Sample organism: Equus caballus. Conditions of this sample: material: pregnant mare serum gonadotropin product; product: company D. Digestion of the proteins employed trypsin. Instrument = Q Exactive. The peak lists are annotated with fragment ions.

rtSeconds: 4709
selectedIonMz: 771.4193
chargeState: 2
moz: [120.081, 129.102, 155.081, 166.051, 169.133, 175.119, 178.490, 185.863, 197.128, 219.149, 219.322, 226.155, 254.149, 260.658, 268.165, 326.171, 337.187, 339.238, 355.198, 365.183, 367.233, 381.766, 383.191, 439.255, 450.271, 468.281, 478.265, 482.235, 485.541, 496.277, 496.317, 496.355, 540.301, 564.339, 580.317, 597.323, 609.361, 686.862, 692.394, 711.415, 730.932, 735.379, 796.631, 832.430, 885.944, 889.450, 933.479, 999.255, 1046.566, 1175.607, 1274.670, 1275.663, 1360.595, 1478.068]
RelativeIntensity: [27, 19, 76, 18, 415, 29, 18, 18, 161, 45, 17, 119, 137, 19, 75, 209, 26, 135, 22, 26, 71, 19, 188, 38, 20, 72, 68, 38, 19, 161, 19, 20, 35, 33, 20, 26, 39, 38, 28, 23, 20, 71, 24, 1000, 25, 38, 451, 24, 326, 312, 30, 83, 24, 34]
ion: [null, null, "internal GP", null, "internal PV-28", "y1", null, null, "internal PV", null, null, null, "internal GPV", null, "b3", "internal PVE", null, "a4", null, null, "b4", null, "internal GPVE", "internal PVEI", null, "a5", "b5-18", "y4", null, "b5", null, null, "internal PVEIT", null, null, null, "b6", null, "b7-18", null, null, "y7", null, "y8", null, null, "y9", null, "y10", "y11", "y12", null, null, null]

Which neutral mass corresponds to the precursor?
Subtract 1.00728 from the m/z and multiply the result by 2: 1540.824 Da.

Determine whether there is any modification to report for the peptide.
No modifications to list.

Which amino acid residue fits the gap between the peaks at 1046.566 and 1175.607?
Here the gap is 129.041, a match for glutamate (E) with its residue mass of 129.043.

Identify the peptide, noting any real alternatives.
IGPVEITPGPVYSGR - secure, 99%